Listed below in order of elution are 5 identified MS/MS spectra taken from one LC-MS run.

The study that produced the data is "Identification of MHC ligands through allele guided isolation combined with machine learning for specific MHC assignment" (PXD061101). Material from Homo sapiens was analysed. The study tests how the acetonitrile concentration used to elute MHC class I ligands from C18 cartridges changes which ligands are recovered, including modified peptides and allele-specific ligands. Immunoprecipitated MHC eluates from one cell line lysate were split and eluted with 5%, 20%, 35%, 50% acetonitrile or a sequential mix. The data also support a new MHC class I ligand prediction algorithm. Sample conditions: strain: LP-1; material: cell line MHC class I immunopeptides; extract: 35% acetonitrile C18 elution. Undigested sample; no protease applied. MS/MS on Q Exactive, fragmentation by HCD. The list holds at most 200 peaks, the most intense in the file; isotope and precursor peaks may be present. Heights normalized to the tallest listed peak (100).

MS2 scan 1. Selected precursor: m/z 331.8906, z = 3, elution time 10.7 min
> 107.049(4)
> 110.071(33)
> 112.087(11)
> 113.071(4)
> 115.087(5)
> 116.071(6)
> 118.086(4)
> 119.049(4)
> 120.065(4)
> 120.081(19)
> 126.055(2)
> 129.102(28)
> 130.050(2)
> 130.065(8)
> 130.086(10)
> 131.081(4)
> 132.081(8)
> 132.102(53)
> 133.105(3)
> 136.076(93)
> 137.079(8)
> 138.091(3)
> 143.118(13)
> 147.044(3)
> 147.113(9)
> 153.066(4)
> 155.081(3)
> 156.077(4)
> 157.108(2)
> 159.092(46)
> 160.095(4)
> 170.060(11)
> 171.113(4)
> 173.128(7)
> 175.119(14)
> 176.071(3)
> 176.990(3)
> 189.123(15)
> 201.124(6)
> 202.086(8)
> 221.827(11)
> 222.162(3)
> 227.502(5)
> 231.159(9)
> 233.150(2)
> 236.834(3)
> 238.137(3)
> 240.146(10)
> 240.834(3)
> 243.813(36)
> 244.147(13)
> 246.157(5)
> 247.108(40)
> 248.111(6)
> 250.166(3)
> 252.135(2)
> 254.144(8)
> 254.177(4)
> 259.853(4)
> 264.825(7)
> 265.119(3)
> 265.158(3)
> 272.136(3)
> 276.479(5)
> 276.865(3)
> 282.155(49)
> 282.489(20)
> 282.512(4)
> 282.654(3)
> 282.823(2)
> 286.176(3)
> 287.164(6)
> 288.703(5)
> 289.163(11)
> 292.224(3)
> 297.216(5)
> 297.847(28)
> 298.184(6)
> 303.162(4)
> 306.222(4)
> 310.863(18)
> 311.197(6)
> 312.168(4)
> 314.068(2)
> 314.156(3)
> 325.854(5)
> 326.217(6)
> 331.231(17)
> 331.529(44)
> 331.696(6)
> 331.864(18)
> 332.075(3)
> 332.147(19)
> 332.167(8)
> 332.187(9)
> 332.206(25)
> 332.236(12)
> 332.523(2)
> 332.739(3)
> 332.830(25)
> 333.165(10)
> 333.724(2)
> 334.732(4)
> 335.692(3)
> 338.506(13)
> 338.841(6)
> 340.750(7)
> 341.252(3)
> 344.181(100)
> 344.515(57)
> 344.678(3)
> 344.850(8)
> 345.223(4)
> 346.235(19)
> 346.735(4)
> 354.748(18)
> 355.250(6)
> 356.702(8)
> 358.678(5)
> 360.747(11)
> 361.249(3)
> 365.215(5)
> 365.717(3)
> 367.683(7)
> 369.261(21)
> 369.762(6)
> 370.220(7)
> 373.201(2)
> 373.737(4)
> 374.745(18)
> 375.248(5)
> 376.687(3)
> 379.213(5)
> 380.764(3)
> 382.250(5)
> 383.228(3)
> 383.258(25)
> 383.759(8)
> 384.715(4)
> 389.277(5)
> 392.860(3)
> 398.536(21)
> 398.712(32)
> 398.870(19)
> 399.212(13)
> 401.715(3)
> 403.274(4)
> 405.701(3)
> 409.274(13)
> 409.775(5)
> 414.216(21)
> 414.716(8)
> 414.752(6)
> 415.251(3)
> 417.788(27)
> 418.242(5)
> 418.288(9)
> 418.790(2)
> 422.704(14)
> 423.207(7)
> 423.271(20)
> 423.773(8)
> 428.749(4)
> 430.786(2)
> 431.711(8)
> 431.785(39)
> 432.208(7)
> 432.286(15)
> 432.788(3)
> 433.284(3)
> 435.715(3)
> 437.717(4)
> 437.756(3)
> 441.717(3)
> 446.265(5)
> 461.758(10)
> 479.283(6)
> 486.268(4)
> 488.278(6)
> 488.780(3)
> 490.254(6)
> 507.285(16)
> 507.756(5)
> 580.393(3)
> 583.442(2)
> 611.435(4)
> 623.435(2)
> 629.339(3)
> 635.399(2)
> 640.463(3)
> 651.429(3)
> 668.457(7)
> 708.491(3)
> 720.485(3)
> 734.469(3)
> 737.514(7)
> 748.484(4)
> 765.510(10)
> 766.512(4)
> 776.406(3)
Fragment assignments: 132.10 [y1], 189.12 [y2], 286.18 [y3], 383.23 [y4], 611.44 [b5], 306.22 [b5++], 708.49 [b6], 354.75 [b6++], 403.27 [b7++], 431.79 [b8++], 171.11 [y2-H2O], 365.22 [y4-H2O], 297.22 [b5-H2O++], 346.24 [b6-NH3++], 423.27 [b8-NH3++], 583.44 [a5], 326.22 [precursor-NH3+++], 112.09 [imm. R-NH3], 133.11 [y1 isotope], 346.74 [b6-NH3++ isotope], 355.25 [b6++ isotope], 423.77 [b8-NH3++ isotope], 432.29 [b8++ isotope], 432.79 [b8++ 2nd isotope]
Hits:
  KVRKVPPGL (prob. 90%)
Modifications: none
Calculated mass: 992.6495 Da
Matched intensity: 13%

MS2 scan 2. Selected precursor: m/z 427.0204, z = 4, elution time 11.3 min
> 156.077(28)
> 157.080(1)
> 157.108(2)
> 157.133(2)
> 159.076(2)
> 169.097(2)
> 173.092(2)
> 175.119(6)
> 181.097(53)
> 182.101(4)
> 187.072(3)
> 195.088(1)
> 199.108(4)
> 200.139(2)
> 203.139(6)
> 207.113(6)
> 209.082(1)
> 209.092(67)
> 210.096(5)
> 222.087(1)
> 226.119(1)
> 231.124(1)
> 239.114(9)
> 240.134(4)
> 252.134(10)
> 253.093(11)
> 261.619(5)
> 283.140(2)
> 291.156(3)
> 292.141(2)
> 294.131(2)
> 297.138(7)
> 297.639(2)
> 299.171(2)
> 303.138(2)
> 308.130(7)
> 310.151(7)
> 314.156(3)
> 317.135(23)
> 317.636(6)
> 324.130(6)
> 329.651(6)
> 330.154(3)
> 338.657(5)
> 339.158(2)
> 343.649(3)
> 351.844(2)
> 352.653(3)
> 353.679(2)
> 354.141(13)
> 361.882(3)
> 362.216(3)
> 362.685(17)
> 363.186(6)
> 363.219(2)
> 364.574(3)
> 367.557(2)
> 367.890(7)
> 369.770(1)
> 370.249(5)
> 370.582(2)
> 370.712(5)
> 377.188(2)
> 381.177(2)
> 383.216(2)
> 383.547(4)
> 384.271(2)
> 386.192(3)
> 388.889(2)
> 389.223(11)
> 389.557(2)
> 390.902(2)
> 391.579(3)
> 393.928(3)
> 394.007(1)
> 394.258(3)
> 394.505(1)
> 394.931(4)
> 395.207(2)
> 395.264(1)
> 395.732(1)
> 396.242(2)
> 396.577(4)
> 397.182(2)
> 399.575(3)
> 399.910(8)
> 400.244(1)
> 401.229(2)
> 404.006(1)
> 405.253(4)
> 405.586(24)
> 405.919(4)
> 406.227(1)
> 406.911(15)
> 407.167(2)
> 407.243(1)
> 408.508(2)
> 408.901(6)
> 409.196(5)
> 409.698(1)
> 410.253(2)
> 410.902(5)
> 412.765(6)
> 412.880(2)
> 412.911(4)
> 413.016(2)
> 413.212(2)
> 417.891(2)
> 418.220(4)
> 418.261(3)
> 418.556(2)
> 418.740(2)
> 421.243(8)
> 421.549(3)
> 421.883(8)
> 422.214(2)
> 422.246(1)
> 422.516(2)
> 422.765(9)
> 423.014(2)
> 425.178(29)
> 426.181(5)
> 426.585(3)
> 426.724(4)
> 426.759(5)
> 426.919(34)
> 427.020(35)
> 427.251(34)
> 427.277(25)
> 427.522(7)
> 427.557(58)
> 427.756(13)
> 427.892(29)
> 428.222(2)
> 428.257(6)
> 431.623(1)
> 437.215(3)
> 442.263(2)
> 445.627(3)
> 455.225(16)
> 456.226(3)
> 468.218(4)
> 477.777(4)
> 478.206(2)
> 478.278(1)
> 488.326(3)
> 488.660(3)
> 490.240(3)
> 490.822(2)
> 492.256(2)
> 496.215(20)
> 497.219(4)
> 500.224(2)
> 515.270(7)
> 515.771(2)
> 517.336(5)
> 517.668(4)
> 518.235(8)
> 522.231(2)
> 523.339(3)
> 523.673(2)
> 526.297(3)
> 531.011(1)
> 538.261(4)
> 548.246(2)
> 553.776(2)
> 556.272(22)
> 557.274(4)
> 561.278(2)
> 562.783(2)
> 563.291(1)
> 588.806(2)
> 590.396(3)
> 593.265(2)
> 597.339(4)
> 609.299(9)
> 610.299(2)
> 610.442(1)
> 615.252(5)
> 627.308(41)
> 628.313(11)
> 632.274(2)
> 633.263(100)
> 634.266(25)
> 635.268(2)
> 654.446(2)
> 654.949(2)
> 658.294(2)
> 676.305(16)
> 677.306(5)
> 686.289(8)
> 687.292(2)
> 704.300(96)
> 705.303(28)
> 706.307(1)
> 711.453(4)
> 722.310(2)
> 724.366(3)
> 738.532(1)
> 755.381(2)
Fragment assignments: 156.08 [y1], 413.21 [y3], 207.11 [y3++], 526.30 [y4], 597.34 [y5], 299.17 [y5++], 445.63 [y11+++], 488.33 [y12+++], 531.01 [y13+++], 412.77 [y14++++], 490.82 [b9++], 370.25 [b10+++], 393.93 [b11+++], 431.62 [b12+++], 711.45 [b13++], 517.34 [b14+++], 395.21 [y3-H2O], 418.26 [b8-NH3++], 422.52 [precursor-H2O++++], 422.77 [precursor-NH3++++], 427.02 [precursor++++], 157.08 [y1 isotope], 370.58 [b10+++ isotope], 413.02 [y14++++ isotope], 423.01 [precursor-NH3++++ isotope], 488.66 [y12+++ isotope], 517.67 [b14+++ isotope]
Hits:
  GGQKVRLLKKALEKH (prob. 90%)
Modifications: none
Calculated mass: 1704.0523 Da
Matched intensity: 10%
Protein match: Procollagen-lysine,2-oxoglutarate 5-dioxygenase 1 (PLOD1, Q02809)

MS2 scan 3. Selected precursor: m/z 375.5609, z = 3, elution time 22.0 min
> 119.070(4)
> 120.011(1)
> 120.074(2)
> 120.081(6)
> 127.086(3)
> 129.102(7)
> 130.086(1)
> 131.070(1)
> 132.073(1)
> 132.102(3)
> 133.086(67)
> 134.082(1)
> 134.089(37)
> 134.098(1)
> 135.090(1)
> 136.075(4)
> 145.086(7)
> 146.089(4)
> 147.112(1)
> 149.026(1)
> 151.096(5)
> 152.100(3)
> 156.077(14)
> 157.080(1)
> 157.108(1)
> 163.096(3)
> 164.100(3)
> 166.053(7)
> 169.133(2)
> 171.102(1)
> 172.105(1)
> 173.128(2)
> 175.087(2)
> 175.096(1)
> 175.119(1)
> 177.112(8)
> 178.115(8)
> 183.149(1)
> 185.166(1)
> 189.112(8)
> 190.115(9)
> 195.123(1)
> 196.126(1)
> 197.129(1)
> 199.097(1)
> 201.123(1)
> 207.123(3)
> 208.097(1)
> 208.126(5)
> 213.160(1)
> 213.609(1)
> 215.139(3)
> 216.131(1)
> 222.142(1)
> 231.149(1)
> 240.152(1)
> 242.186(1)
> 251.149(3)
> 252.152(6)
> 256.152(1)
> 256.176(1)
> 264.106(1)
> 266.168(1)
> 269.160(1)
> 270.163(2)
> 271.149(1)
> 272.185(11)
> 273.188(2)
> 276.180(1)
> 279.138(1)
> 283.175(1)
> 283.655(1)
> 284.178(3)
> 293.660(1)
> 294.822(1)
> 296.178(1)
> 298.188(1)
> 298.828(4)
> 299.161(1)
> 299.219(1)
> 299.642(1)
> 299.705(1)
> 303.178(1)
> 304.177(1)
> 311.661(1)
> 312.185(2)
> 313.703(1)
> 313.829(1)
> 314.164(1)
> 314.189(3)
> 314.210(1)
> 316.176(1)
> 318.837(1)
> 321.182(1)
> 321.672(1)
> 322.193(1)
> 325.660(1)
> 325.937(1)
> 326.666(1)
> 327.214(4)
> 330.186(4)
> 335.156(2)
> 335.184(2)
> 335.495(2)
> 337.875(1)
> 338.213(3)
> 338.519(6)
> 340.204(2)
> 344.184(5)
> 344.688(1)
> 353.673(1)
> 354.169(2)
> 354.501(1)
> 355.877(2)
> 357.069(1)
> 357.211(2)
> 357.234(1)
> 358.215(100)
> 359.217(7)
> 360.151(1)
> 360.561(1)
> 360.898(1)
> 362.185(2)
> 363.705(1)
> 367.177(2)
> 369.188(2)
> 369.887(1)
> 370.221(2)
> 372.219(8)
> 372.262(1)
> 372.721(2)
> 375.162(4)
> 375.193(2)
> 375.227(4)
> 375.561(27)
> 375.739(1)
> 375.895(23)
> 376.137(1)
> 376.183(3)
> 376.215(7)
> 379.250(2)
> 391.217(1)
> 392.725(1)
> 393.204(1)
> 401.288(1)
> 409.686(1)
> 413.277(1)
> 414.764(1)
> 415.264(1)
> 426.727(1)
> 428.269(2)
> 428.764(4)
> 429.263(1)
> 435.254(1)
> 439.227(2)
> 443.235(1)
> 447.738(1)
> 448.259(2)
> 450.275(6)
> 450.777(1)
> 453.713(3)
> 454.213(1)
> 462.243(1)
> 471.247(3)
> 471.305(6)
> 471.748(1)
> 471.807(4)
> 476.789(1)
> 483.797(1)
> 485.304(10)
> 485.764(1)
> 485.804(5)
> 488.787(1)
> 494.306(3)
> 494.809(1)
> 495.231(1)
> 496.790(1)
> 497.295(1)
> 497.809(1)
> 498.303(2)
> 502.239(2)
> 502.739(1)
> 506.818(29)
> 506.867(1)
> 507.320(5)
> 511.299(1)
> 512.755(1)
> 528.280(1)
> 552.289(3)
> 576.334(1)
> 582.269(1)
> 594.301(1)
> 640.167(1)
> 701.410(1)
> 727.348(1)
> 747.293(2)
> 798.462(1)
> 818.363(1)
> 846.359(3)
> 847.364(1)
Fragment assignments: 156.08 [y1], 269.16 [y2], 701.41 [y5], 798.46 [y6], 435.25 [y7++], 256.18 [b2], 327.21 [b3], 372.22 [b6++], 428.76 [b7++], 485.30 [b8++], 251.15 [y2-H2O], 391.22 [y6-NH3++], 120.08 [b2-NH3++], 363.71 [b6-NH3++], 476.79 [b8-NH3++], 299.22 [a3], 369.89 [precursor-NH3+++], 375.56 [precursor+++], 136.08 [imm. Y], 157.08 [y1 isotope], 372.72 [b6++ isotope], 375.90 [precursor+++ isotope], 429.26 [b7++ isotope], 485.80 [b8++ isotope]
Hits:
  RVAPYRILH (prob. 90%)
Modifications: none
Calculated mass: 1123.6614 Da
Matched intensity: 18%
Protein match: TBC1 domain family member 9B (TBC1D9B, Q66K14)

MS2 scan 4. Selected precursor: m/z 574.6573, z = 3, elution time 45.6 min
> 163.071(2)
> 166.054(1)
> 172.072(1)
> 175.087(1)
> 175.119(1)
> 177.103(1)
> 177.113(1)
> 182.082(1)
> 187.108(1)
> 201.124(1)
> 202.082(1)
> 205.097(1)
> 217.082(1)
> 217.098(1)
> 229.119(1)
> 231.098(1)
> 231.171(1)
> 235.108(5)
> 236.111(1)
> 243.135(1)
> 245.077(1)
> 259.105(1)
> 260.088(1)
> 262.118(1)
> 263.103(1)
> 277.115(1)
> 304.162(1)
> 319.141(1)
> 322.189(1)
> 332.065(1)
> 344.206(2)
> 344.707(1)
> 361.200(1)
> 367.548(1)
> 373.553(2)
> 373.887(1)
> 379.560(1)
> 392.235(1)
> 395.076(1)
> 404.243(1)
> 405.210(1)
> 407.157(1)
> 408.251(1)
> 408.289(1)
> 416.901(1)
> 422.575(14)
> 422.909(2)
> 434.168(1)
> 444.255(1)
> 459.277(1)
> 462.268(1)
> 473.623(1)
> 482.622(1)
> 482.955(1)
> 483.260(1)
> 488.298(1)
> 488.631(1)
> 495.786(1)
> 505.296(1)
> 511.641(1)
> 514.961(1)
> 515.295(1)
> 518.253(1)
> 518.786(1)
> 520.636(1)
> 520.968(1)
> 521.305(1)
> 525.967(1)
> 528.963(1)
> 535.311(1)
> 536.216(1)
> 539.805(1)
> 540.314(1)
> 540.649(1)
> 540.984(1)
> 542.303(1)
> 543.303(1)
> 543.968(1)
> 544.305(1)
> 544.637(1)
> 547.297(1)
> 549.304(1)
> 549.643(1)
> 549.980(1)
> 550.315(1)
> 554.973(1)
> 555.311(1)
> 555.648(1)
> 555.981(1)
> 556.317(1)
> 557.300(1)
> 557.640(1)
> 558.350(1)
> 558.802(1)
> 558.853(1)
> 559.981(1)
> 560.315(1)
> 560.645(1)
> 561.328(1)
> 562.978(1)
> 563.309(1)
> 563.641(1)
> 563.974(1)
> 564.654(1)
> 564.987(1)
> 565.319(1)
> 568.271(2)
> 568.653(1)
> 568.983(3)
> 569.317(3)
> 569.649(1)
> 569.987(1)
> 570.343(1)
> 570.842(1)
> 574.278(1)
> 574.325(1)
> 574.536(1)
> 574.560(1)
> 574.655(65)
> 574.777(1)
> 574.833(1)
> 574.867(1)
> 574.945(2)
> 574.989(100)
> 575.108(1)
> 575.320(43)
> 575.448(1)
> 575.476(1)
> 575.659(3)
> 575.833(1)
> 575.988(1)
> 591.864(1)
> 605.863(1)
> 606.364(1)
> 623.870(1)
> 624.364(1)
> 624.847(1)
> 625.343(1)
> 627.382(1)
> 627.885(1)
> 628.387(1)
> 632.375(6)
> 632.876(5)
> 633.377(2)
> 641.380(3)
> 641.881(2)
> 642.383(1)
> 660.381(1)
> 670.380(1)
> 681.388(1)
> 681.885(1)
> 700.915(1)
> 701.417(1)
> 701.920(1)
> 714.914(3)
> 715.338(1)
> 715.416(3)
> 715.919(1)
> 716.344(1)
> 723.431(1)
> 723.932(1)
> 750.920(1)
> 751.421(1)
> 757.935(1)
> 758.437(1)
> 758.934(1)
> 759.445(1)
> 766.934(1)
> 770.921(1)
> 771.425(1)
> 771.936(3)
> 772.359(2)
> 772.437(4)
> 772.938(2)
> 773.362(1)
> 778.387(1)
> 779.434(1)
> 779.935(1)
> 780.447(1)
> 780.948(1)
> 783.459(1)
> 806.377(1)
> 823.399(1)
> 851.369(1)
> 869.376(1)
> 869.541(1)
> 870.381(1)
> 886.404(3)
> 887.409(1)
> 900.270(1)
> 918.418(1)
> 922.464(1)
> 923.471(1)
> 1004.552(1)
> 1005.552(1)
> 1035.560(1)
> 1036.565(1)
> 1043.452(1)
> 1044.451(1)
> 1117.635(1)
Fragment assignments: 163.07 [y2], 277.12 [y3], 823.40 [y8], 922.46 [y9], 1035.56 [y10], 624.85 [y12++], 681.39 [y13++], 759.45 [y14++], 205.10 [b2], 361.20 [b3], 344.21 [b6++], 723.43 [b13++], 780.45 [b14++], 259.11 [y3-H2O], 260.09 [y3-NH3], 407.16 [y4-NH3], 806.38 [y8-NH3], 750.92 [y14-NH3++], 779.43 [y15-NH3++], 670.38 [b6-NH3], 783.46 [b7-NH3], 392.24 [b7-NH3++], 570.34 [b10-NH3++], 605.86 [b11-NH3++], 641.38 [b12-NH3++], 714.91 [b13-NH3++], 771.94 [b14-NH3++], 177.10 [a2], 568.65 [precursor-H2O+++], 568.98 [precursor-NH3+++], 574.66 [precursor+++], 344.71 [b6++ isotope], 569.32 [precursor-NH3+++ isotope], 569.65 [precursor-NH3+++ 2nd isotope], 569.99 [precursor-NH3+++ 3rd isotope], 570.84 [b10-NH3++ isotope], 606.36 [b11-NH3++ isotope], 641.88 [b12-NH3++ isotope], 642.38 [b12-NH3++ 2nd isotope], 681.89 [y13++ isotope], 715.42 [b13-NH3++ isotope], 715.92 [b13-NH3++ 2nd isotope], 723.93 [b13++ isotope], 751.42 [y14-NH3++ isotope], 772.44 [b14-NH3++ isotope], 772.94 [b14-NH3++ 2nd isotope], 779.94 [y15-NH3++ isotope], 780.95 [b14++ isotope], 923.47 [y9 isotope], 1036.57 [y10 isotope]
Hits:
  FGRIGRLVTRAAFNSG (prob. 99%)
Modifications: none
Calculated mass: 1720.9485 Da
Matched intensity: 31%
Protein match: Glyceraldehyde-3-phosphate dehydrogenase (GAPDH, P04406)

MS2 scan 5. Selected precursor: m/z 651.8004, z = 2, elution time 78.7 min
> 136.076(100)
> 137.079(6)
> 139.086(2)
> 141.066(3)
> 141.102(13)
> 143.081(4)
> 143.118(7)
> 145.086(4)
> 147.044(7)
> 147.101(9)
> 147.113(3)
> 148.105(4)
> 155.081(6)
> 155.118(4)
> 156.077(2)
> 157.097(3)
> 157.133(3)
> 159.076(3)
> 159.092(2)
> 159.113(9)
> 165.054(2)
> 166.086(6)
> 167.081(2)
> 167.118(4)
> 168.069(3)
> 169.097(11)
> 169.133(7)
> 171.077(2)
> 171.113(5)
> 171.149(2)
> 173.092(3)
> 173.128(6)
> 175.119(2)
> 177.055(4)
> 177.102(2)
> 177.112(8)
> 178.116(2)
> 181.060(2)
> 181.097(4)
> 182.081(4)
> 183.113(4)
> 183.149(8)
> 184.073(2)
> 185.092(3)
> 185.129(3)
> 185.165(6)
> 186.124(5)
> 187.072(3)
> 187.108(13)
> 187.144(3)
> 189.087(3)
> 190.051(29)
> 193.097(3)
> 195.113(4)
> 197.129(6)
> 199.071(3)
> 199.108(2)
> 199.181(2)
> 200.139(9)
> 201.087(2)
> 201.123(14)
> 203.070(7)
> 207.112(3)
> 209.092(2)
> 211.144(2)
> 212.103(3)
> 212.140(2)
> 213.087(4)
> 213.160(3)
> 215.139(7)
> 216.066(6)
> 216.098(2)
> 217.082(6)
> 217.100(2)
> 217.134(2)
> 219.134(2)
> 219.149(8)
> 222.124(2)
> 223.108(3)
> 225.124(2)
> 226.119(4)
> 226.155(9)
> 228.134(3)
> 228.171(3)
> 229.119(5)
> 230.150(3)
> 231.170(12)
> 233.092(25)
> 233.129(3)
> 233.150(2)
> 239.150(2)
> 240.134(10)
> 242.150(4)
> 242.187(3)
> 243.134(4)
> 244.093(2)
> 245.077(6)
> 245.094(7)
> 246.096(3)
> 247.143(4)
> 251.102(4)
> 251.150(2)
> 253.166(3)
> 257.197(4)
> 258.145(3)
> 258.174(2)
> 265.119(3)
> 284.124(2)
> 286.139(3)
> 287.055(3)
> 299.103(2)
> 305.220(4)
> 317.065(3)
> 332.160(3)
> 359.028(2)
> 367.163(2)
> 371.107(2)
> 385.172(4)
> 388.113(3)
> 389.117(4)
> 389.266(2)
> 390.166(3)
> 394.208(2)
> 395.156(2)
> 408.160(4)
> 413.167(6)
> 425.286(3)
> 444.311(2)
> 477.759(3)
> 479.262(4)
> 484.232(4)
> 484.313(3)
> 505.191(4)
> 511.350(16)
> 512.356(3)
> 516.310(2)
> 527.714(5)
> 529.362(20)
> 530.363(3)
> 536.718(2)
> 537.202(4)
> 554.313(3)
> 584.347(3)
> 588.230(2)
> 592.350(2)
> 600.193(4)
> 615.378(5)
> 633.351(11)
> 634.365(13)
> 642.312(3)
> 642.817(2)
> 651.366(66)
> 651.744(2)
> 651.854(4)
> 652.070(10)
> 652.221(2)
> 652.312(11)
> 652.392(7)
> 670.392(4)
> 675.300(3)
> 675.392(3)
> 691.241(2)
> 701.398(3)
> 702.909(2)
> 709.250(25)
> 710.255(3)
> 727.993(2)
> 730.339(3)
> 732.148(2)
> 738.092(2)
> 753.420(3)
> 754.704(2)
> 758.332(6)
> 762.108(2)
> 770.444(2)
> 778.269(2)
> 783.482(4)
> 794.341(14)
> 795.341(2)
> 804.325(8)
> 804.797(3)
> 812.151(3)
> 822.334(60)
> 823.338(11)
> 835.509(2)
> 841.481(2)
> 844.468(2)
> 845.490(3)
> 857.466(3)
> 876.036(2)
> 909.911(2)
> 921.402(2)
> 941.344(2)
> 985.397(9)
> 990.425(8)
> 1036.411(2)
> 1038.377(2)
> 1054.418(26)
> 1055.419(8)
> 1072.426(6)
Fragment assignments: 231.17 [y2], 245.09 [b2], 408.16 [b3], 537.20 [b4], 709.25 [b6], 822.33 [b7], 985.40 [b8], 1072.43 [b9], 213.16 [y2-H2O], 181.10 [b2-CH4SO], 588.23 [b5-CH4SO], 691.24 [b6-H2O], 758.33 [b7-CH4SO], 804.33 [b7-H2O], 921.40 [b8-CH4SO], 1054.42 [b9-H2O], 217.10 [a2], 794.34 [a7], 286.14 [internal DGI], 390.17 [internal PYE], 505.19 [internal PYED], 675.30 [internal PYEDGI], 136.08 [imm. Y], 137.08 [imm. Y isotope], 710.26 [b6 isotope], 795.34 [a7 isotope], 823.34 [b7 isotope], 1055.42 [b9-H2O isotope]
Hits:
  M(+15.99)PYEDGIYSVI (prob. 99%)
Modifications: oxidation on M1
Calculated mass: 1301.5850 Da
Matched intensity: 29%
Protein match: Lymphocyte antigen 75 (LY75, O60449)